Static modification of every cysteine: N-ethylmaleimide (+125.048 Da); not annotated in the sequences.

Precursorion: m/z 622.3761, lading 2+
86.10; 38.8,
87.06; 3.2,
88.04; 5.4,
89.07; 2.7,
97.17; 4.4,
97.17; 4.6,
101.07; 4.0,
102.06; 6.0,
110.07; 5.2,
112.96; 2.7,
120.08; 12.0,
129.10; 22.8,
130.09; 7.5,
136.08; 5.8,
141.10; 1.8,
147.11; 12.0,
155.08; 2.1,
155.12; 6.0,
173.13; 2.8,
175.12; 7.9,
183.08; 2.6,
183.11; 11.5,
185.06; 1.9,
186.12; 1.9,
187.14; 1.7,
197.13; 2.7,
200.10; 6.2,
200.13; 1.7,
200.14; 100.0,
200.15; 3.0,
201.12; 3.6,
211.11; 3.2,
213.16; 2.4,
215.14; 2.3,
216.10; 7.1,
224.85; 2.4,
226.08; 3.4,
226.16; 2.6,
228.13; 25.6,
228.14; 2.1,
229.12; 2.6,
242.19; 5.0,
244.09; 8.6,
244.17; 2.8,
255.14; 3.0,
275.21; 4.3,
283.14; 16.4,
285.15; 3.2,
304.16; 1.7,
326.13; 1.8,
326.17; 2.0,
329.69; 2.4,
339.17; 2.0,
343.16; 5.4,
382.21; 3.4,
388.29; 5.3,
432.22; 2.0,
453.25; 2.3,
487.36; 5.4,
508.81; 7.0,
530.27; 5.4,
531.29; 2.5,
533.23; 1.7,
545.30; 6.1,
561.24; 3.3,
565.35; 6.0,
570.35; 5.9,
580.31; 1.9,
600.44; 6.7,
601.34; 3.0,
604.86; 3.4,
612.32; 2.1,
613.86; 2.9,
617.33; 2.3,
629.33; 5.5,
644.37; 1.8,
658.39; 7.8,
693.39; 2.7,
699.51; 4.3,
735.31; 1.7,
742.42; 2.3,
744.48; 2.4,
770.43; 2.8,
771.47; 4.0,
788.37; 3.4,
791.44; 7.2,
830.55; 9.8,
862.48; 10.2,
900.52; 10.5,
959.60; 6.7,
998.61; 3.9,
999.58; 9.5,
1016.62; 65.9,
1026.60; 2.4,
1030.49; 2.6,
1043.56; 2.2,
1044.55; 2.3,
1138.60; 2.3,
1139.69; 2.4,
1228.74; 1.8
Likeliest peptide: NIGEMVLVLKK [0.99]
PTMs: none
Cleavages seen: 10 of 10
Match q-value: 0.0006
Protein match: Coatomer subunit beta (betaCOP, P45437)
Location: 350-360
Observed mass: 1242.738 Da
Order not shown by the fragments: none
Fragment ions:
m/z 86.10: imm L/I
m/z 87.06: a_1
m/z 102.06: imm E
m/z 129.10: y_1-H2O
m/z 130.09: y_1-NH3
m/z 147.11: y_1
m/z 200.14: a_2
m/z 211.11: b_2-NH3
m/z 213.16: int. VL
m/z 228.13: b_2
m/z 242.19: int. LK
m/z 275.21: y_2
m/z 285.15: b_3
m/z 388.29: y_3
m/z 487.36: y_4
m/z 508.81: y_9++
m/z 565.35: y_10++
m/z 600.44: y_5
m/z 613.86: p-NH3++
m/z 699.51: y_6
m/z 830.55: y_7
m/z 959.60: y_8
m/z 998.61: y_9-H2O
m/z 1016.62: y_9

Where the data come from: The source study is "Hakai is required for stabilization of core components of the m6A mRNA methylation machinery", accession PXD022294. This sample is of Drosophila melanogaster origin. Sample details: strain: S2R+; material: cells; genotype: control knockdown (lacZ dsRNA). Digestion protease: trypsin. These are HCD spectra acquired on Q Exactive Plus.